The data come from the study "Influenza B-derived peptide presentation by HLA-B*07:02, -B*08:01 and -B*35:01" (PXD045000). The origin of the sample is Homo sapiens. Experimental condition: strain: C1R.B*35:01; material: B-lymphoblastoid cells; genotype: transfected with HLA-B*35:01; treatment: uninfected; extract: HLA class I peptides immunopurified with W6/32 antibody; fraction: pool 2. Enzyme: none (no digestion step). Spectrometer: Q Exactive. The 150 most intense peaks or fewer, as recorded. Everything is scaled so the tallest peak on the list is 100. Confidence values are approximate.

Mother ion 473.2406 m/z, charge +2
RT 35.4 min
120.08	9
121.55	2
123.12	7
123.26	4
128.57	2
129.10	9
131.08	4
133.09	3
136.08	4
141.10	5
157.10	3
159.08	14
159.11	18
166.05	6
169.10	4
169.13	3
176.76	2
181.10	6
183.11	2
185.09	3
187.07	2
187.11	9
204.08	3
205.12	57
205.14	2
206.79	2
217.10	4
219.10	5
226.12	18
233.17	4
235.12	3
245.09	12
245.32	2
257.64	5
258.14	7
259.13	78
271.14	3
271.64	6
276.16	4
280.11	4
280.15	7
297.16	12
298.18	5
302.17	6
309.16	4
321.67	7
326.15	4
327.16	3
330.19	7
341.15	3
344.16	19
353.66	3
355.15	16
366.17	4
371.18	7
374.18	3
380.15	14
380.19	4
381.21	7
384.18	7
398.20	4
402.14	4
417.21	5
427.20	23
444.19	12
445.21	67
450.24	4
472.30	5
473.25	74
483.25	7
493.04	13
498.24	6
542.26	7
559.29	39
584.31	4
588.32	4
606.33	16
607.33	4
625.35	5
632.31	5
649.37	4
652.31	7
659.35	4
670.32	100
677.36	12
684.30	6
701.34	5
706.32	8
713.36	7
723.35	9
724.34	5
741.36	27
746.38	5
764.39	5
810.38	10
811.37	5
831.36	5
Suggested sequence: M[+15.9949]PVTPQASV
Estimated confidence: secure, 98%
Also possible: nothing close
Modified residues: oxidation on M1; Chemical formula: C40H68N10O14S; Cleavages seen: 6 of 8; Protein: Serine/threonine-protein kinase D3 (PRKD3, O94806); Measured neutral mass: 944.467 Da; Order not shown by the fragments: M1-P2, S8-V9
Assigned peaks: b6 (670.32), b4 (445.21), y2 (205.12), b7 (741.36), b4-H2O (427.20), b3 (344.16), int(PQ) (226.12), b6-CH4SO (606.33), int(AS) (159.08), b7-CH4SO (677.36), b2 (245.09), int(PQA) (297.16), b8-H2O (810.38), y2-H2O (187.11), b7-H2O (723.35), a7 (713.36), y3-H2O (258.14), b5 (542.26), int(PQAS) (384.18), y5-H2O (483.25), b6-H2O (652.31), b2-CH4SO (181.10), b7-NH3 (724.34), b8-CH4SO (764.39), a4 (417.21), int(PVT) (298.18), b8-NH3 (811.37), a2 (217.10), b3-H2O (326.15), y3 (276.16), b6-CH4SO iso1 (607.33), int(AS-CO) (131.08), int(TPQA) (398.20), y6-H2O (584.31)